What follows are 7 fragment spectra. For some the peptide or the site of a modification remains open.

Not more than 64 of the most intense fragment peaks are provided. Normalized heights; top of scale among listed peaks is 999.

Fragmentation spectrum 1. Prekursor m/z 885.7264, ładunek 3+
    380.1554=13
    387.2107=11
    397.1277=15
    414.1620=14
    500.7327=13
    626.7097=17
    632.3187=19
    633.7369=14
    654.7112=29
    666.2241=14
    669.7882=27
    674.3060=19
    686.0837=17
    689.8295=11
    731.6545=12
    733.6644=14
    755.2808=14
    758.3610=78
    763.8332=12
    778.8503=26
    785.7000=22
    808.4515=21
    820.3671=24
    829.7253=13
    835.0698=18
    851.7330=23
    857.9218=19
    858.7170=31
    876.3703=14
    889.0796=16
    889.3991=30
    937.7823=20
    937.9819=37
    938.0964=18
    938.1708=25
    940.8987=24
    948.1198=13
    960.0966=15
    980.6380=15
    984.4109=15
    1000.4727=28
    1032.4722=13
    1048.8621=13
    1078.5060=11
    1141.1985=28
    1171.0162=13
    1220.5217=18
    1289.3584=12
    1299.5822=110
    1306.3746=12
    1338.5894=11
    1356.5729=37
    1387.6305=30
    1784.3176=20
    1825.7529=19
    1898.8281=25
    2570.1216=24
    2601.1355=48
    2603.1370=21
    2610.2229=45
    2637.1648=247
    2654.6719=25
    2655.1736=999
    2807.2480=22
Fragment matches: no ion series assigned
ID: no confident match

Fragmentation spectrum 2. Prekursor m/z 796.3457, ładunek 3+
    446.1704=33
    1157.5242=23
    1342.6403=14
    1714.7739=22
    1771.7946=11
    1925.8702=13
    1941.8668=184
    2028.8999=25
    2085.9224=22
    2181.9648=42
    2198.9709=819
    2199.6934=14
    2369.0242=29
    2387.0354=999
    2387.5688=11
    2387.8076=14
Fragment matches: no ion series assigned
ID: none found

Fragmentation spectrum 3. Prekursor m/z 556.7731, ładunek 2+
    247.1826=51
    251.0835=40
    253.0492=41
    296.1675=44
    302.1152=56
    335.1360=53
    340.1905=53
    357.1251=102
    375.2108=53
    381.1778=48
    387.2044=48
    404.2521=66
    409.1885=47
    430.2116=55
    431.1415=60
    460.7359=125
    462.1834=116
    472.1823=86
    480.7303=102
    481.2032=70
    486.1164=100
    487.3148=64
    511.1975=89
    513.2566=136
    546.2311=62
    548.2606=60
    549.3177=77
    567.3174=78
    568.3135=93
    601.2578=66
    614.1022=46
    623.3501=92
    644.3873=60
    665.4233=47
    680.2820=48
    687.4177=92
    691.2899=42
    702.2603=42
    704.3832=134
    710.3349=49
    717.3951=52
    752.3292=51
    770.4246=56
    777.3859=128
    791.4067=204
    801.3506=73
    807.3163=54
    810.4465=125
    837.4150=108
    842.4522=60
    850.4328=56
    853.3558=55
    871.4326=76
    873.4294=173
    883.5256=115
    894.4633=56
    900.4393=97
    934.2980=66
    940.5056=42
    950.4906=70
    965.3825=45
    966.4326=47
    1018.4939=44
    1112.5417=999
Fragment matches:
parent: 1112.5417
y7: 791.4067
y9^2: 513.2566
y6: 704.3832
y8-18^2: 460.7359
y5: 567.3174
y4: 404.2521
b5: 546.2311
parent-17^2: 548.2606
b8: 853.3558
y7-18^2: 387.2044
b9: 966.4326
b6-18: 691.2899
ID: SSFSHYSGLK (confidence 0.95)
Molecular formula: C50H73N13O16
Calculated monoisotopic mass: 1111.5298 Da
Bonds covered: 7 of 9
Source protein: SERPINE1 mRNA-binding protein 1 (SERBP1, Q8NC51)

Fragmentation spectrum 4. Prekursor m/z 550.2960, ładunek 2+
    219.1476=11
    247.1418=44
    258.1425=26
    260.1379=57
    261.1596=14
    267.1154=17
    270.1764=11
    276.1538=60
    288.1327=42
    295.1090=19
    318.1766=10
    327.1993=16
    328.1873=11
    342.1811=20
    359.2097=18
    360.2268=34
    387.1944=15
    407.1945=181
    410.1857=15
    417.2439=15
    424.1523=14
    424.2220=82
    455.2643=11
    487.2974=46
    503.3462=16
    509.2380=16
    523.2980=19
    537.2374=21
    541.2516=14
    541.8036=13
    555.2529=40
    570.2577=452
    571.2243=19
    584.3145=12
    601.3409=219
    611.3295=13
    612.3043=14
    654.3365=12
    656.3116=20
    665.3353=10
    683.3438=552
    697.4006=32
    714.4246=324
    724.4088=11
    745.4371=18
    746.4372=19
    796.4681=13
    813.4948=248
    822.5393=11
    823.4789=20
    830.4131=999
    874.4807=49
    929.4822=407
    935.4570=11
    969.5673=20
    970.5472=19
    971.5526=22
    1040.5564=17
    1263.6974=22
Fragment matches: no ion series assigned
ID: no reliable match

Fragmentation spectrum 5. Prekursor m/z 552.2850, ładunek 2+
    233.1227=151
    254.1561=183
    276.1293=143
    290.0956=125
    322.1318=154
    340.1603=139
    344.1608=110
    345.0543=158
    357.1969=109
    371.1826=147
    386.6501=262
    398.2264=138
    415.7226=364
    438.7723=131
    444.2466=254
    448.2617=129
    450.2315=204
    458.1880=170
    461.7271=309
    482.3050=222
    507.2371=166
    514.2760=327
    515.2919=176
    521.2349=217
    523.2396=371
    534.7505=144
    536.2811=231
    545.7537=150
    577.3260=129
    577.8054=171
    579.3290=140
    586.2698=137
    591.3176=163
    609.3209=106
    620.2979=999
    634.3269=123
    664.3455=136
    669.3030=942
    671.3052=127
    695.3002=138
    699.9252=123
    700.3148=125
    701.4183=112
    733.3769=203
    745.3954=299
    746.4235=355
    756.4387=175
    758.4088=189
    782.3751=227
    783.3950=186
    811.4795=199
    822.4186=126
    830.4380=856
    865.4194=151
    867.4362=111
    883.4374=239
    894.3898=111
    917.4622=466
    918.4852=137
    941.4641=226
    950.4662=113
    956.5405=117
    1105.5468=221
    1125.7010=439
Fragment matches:
y4: 620.2979
y6: 830.4380
y7: 917.4622
y6^2: 415.7226
y3: 521.2349
y7-18^2: 450.2315
y5: 733.3769
ID: SVSPLVWC(+57.02)R (confidence 0.85); else none of these (confidence 0.15)
Molecular formula: C49H78N14O13S
Calculated monoisotopic mass: 1102.5593 Da
Bonds covered: 5 of 8
Source protein: SLAIN motif-containing protein 2 (SLAIN2, Q9P270)

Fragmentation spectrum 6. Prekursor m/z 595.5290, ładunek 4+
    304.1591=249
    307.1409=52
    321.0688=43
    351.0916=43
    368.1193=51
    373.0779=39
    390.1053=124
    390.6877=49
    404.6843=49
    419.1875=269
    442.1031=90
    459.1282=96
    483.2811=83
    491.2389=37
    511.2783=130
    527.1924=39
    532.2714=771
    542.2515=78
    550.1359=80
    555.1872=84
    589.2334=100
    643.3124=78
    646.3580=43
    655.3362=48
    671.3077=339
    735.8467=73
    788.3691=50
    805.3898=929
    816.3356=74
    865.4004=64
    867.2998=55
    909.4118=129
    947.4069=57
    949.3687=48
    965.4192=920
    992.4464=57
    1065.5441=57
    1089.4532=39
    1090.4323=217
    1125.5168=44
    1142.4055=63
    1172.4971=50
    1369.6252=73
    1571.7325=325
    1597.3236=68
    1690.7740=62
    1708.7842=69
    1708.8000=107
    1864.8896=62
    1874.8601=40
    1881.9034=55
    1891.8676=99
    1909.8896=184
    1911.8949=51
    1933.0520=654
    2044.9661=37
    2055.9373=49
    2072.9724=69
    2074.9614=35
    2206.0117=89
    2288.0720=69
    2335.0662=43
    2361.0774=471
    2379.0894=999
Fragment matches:
parent: 2379.0894
b5: 671.3077
y12: 1571.7325
b15: 1909.8896
b4: 511.2783
b7: 909.4118
b15-18: 1891.8676
a4: 483.2811
a5: 643.3124
y11^2: 735.8467
y10: 1369.6252
b16: 2072.9724
y13: 1708.7842
y13-18: 1690.7740
b8-18: 992.4464
a15: 1881.9034
y2: 307.1409
b6^2: 404.6843
b16-17: 2055.9373
a16: 2044.9661
ID: RAPWC(+57.02)HTTNSQVRWEYC(+57.02)K (confidence 0.90)
Molecular formula: C103H151N33O29S2
Calculated monoisotopic mass: 2378.0797 Da
Bonds covered: 7 of 17
Source protein: Plasminogen (PLG, P00747)

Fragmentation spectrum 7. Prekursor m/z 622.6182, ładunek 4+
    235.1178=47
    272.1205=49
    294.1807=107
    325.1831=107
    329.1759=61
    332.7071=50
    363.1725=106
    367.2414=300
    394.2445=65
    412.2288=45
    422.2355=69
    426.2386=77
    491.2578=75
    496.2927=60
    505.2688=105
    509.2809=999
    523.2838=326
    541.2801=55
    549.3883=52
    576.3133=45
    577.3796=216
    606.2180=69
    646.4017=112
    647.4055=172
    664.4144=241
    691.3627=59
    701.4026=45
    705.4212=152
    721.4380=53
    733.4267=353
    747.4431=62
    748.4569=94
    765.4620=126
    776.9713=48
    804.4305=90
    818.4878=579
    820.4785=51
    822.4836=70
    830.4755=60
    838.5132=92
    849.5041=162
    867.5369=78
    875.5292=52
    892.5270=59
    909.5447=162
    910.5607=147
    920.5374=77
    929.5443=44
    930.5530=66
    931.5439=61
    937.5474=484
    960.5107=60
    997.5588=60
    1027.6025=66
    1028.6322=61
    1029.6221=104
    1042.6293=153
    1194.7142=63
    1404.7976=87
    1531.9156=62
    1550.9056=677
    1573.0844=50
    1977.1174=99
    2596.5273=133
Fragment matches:
y4: 509.2809
y14: 1550.9056
y7: 818.4878
b9: 937.5474
internal PPVQT: 523.2838
b3: 367.2414
b6: 664.4144
b5: 577.3796
b7: 765.4620
b6-18: 646.4017
internal PPV: 294.1807
b20-18^2: 1029.6221
b9-17: 920.5374
b7-18: 747.4431
y9: 1028.6322
y6: 721.4380
a5: 549.3883
b6^2: 332.7071
internal PH: 235.1178
y3: 412.2288
ID: RPIPISTTAPPVQTPLPVIPHQK (confidence 0.90)
Molecular formula: C115H191N31O30
Calculated monoisotopic mass: 2486.4373 Da
Bonds covered: 10 of 22
Source protein: LIM domain-binding protein 3 (LDB3, O75112)

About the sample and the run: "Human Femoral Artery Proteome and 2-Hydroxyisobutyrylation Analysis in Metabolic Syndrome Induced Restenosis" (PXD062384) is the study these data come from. Sample from Homo sapiens. Digestion of the proteins employed trypsin. The measurements were made on timsTOF Pro. Fragment m/z values are singly charged equivalents where a charge could be assigned, and as recorded otherwise.